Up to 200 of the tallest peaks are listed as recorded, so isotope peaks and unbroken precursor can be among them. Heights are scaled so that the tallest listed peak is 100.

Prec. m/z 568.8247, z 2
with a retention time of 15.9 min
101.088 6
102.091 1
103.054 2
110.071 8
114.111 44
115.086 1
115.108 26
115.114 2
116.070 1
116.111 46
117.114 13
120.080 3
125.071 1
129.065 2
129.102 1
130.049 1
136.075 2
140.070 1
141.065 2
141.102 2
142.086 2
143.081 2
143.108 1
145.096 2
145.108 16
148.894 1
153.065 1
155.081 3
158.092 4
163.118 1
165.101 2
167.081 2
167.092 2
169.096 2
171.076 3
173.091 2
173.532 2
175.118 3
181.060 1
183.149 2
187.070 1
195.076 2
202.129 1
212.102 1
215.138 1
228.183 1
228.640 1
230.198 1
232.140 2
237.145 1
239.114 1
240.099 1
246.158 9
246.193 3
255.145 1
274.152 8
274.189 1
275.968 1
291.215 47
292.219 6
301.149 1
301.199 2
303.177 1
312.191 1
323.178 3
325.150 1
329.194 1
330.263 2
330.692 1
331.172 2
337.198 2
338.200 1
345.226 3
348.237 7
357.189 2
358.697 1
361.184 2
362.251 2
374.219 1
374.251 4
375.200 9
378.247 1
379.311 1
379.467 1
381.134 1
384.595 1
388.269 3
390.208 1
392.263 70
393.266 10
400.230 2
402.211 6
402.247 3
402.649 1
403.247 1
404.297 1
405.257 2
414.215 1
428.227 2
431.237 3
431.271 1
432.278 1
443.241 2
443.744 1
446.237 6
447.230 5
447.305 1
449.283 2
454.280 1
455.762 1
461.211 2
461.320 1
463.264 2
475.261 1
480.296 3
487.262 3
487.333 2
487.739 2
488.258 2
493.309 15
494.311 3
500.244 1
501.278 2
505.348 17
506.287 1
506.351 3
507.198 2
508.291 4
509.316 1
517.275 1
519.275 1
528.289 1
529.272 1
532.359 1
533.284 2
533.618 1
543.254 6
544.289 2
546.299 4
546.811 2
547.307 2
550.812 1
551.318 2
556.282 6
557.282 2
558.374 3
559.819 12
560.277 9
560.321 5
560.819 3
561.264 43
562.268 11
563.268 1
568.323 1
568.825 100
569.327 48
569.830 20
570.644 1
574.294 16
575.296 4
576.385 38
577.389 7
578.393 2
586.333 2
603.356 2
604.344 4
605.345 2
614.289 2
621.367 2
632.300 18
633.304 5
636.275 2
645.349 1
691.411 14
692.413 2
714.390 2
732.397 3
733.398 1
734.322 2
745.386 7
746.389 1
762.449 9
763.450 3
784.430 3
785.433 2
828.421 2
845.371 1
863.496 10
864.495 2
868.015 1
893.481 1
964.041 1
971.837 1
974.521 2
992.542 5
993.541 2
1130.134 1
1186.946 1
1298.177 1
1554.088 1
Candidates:
  (+144.10)-ETADAITK(+144.10) (prob. 99%)
Chemical formula: C43[13C]6H85N11[15N]2O17
Calculated monoisotopic mass: 1135.6328 Da
Precursor error: +1.8 ppm
Matched intensity: 70%
Protein: Receptor expression-enhancing protein 5 (REEP5, Q00765)
Location: 165-172
Organism: Homo sapiens
Measured neutral mass: 1135.635 Da
Residues the ladder does not order: none
Labelled peaks: 114.111 -> reporter | 115.108 -> reporter | 115.114 -> reporter | 116.111 -> reporter | 117.114 -> reporter | 145.096 -> internal TA-CO | 145.108 -> whole tag | 155.081 -> internal TA-H2O | 173.091 -> internal TA | 187.070 -> internal AD | 215.138 -> internal IT | 246.158 -> a1 | 274.152 -> b1 | 274.189 -> y1-NH3 | 291.215 -> y1 | 292.219 -> y1+i | 357.189 -> b2-H2O | 374.251 -> y2-H2O | 375.200 -> b2 | 392.263 -> y2 | 393.266 -> y2+i | 428.227 -> b3-H2O | 446.237 -> b3 | 487.333 -> y3-H2O | 505.348 -> y3 | 506.351 -> y3+i | 543.254 -> b4-H2O | 558.374 -> y4-H2O | 559.819 -> prec-H2O²⁺ | 560.321 -> prec-H2O²⁺+i | 560.819 -> prec-H2O²⁺+2i | 561.264 -> b4 | 562.268 -> b4+i | 563.268 -> b4+2i | 568.825 -> prec²⁺ | 569.327 -> prec²⁺+i | 569.830 -> prec²⁺+2i | 576.385 -> y4 | 577.389 -> y4+i | 578.393 -> y4+2i | 614.289 -> b5-H2O | 632.300 -> b5 | 633.304 -> b5+i | 691.411 -> y5 | 692.413 -> y5+i | 745.386 -> b6 | 746.389 -> b6+i | 762.449 -> y6 | 763.450 -> y6+i | 828.421 -> b7-H2O | 863.496 -> y7 | 864.495 -> y7+i

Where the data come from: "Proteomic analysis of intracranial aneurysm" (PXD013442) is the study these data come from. The sample originates from Homo sapiens. The sample: material: brain vessel tissue; groups in itraq mix: control and three intracranial aneurysm subgroups (pooled). The sample was digested using trypsin. The fragmentation method was HCD, and the measurements were made on LTQ Orbitrap.